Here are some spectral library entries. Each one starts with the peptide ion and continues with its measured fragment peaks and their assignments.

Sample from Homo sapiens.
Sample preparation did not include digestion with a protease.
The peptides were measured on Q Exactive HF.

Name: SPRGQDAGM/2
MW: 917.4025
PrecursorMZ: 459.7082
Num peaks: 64
70.066 8 immonium P
72.082 5
74.061 7
84.045 2 immonium Q-NH3
84.082 23
86.097 26
87.045 3
101.072 3 immonium Q
102.056 3
104.054 35 immonium M
113.072 15
129.103 12
132.102 36
133.032 14
136.076 4
150.059 77 y_1
157.134 3
159.077 22 int DA-CO
161.075 13
173.093 5
187.072 3 int DA
189.070 4 y_2-H2O
203.140 21
207.080 60 y_2
209.181 5
226.155 7
278.118 3 y_3
341.193 3 b_3
342.676 13
362.705 2
363.203 4
385.214 8
417.224 5
424.200 3
424.667 4
446.246 2
498.280 2 a_5
526.274 10 b_5
528.316 2
543.300 4
554.269 5 int PRGQD
599.351 2
615.349 2
624.273 3 b_6-NH3
625.305 5 int PRGQDA
641.301 100 b_6
659.340 2
667.318 8
680.375 10
698.385 11
712.340 38 b_7
716.391 10
741.367 5 a_8
741.427 10
742.412 5
751.346 8 b_8-H2O
751.412 14
759.437 22
769.359 43 b_8
769.424 3
787.432 19
790.431 6
918.527 25
919.472 38
Posterior probability: 0.99

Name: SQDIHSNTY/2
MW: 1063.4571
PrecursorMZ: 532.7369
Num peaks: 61
74.061 10 immonium T
84.045 10 immonium Q-NH3
84.082 8
86.097 15 immonium L/I
96.967 2
100.879 2
101.072 9 immonium Q
104.053 5
105.067 26
110.072 28 immonium H
120.081 3
129.103 18
136.076 22 immonium Y
147.113 4
165.055 9
171.076 3
173.129 5
181.062 4
182.081 22 y_1
199.072 4 b_2-NH3
205.087 3
209.571 13
216.098 17 b_2
225.042 3
226.119 12
239.095 13
282.671 3
283.128 5 y_2
286.086 3
299.062 3
320.073 4
331.126 3 b_3
345.197 3
345.698 12
358.143 4
375.170 5
394.223 5
458.252 5
475.108 4
476.276 4
482.732 7
487.723 4
505.730 4
515.292 4
519.230 4
524.223 6 prec-NH3(2+)
524.263 10
567.253 4
581.271 4 b_5
650.295 4 b_6-H2O
661.390 5
668.300 6 b_6
689.385 19
832.343 5 y_7-NH3
849.375 5 y_7
865.385 4 b_8-H2O
867.393 5
892.873 4
959.543 4
1064.542 100
1065.448 36
Posterior probability: 0.99

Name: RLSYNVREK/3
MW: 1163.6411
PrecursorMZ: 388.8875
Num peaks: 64
84.045 5 immonium E-H2O
84.082 80 immonium K-NH3
86.097 16 immonium L/I
87.056 18 immonium N
88.040 6
102.056 4 immonium E
104.053 4
110.072 6
112.087 6 immonium R-NH3
115.087 5
120.081 7
129.103 38 y_1-H2O
130.087 16 y_1-NH3
136.076 100 immonium Y
147.113 7 y_1
159.092 5
173.129 4
186.124 4
197.165 4
223.108 3
225.171 5
233.645 4
235.113 3
239.150 3
240.134 5
242.198 3 a_2
258.146 4 y_2-H2O
270.193 17 b_2
281.197 5
304.163 3
313.210 6
329.230 15 a_3
339.215 12 b_3-H2O
340.198 3 b_3-NH3
357.225 70 b_3
383.211 5 prec-NH3(3+)
403.231 5
414.247 4 y_3-H2O
415.229 7 y_3-NH3
432.257 18 y_3
492.293 24 a_4
514.301 4 y_4-NH3
517.273 4
520.289 30 b_4
531.326 22 y_4
537.315 6
541.310 6
543.326 7
600.345 4
607.324 6
611.318 4
628.341 20 y_5-NH3
634.332 11 b_5
635.325 7
645.369 26 y_5
656.336 8
674.366 4
738.364 5
889.499 17 b_7
973.524 4
990.550 16
1018.532 11
1036.556 27
1164.658 20
Posterior probability: 0.99

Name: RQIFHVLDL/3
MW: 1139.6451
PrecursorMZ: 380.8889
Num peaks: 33
82.775 3
86.097 100 immonium L/I
86.700 3
104.053 3
110.072 27 immonium H
120.081 23 immonium F
123.081 4
129.103 4
132.103 26 y_1
136.076 4
143.118 15
147.255 3
161.902 3
166.086 4
188.727 3
208.915 23
212.317 3
242.491 4
285.168 4 b_2
327.695 28
363.193 5
391.228 15 b_6(2+)
398.252 5 b_3
409.199 5
428.307 4
438.169 5
505.283 23 b_8(2+)
545.321 27 b_4
587.364 5
643.136 5
682.380 99 b_5
715.456 5
1154.722 7
Posterior probability: 0.99